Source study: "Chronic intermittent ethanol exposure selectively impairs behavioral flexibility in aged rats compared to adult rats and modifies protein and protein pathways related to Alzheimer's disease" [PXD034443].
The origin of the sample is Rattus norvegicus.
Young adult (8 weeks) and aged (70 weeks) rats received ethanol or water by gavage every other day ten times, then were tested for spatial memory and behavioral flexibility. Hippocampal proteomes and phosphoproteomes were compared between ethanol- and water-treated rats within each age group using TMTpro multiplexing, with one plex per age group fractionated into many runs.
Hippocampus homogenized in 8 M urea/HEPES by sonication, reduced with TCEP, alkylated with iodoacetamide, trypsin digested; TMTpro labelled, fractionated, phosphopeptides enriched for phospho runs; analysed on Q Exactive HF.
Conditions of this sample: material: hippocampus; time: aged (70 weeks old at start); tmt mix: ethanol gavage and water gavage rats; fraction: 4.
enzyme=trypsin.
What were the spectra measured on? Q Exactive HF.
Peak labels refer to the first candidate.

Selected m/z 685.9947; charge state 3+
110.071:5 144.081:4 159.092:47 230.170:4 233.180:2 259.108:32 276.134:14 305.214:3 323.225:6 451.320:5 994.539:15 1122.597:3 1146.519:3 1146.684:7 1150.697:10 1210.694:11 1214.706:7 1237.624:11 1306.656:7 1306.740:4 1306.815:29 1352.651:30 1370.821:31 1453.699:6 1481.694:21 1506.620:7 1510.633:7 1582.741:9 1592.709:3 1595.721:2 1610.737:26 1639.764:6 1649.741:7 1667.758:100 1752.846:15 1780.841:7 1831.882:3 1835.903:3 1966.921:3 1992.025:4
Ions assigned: 276.13 -> y2+ +WA | 994.54 -> b6+ | 1122.60 -> b7+ +Q | 1237.62 -> b8+ +D | 1352.65 -> b9+ +D | 1481.69 -> b10+ +E | 1610.74 -> b11+ +E | 1667.76 -> b12+ +G | 1780.84 -> b13+ +I | 1966.92 -> b14+ +W | 1649.74 -> b12-H2O+ | 1453.70 -> a10+ | 1582.74 -> a11+ | 1639.76 -> a12+ | 1752.85 -> a13+ | 110.07 -> Imm-H | 159.09 -> Imm-W | 305.21 -> whole tag
Possible identities:
1. [+304.2071]-HRPSPDQDDEEGIWA, probability 0.99
Monoisotopic mass: 2054.9618 Da | Precursor error: +0.2 ppm | Explained intensity: 63% | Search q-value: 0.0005 | Protein: ERC protein 2 (Erc2, Q8K3M6) | Position in protein: 943-957 | Observed mass: 2054.962 Da | Specificity: one end was not made by the enzyme